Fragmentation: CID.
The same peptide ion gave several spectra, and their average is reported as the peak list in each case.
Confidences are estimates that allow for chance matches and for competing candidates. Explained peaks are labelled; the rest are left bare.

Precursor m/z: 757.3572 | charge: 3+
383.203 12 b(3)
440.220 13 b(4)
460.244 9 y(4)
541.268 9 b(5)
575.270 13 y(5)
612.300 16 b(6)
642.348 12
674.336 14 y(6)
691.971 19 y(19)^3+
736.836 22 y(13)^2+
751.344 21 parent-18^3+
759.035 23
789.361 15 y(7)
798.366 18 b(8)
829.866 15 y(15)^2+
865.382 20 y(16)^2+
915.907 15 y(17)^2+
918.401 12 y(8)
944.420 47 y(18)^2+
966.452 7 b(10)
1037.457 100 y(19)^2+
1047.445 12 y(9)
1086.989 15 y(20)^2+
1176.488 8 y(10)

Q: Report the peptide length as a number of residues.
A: Residue count: 21.

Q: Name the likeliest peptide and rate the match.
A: PVWGTAGEPAKEEEDVDDAVR (very strong)